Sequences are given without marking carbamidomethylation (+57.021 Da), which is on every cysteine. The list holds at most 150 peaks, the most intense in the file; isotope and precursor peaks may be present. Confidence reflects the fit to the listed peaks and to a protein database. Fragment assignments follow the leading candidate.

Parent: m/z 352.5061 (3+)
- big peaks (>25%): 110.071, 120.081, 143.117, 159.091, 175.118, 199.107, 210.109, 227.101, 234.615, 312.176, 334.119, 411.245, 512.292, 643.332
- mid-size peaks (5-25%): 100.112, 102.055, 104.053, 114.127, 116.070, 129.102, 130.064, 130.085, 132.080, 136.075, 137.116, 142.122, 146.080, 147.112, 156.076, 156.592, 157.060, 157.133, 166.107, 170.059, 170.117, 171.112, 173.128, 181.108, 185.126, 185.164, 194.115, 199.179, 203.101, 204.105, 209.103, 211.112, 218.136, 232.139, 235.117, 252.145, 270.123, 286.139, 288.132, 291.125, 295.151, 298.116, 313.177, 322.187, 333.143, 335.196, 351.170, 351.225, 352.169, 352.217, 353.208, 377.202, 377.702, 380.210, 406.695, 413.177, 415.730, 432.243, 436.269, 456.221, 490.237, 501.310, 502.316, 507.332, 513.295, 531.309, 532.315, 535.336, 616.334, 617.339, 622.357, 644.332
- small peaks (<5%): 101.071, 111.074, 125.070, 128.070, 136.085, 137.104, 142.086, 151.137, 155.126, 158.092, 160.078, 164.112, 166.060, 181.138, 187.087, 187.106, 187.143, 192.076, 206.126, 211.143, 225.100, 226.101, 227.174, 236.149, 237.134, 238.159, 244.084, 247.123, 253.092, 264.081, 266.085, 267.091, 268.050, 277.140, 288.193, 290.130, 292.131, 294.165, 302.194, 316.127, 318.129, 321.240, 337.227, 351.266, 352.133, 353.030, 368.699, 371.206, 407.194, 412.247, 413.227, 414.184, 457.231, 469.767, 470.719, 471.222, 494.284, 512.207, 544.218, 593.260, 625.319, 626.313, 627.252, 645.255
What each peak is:
175.118  y1
312.176  y2
156.592  y2^2
411.245  y3
206.126  y3^2
512.292  y4
643.332  y5
277.140  y6^3
227.101  b2
413.177  b3
544.218  b4
158.092  y1-NH3
294.165  y2-H2O
295.151  y2-NH3
494.284  y4-H2O
625.319  y5-H2O
406.695  y6-NH3^2
470.719  y7-H2O^2
627.252  b5-H2O
199.107  a2
102.055  immonium E
104.053  immonium M
110.071  immonium H
159.091  immonium W
111.074  immonium H 13C
313.177  y2 13C
407.194  y6-NH3^2 13C
412.247  y3 13C
414.184  b3 13C
471.222  y7-H2O^2 13C
513.295  y4 13C
644.332  y5 13C
Best match: PEWMTVHR
Confidence: 99%
Mods: none | Formula: C47H70N14O12S | Bond coverage: 6 of 7 | From protein: Chromodomain-helicase-DNA-binding protein 3 (CHD3, Q12873) | Protein's organism: Homo sapiens | Order not shown by the fragments: P1-E2

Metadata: Sample origin: Homo sapiens. The proteins were cleaved with trypsin. Fragmented by HCD.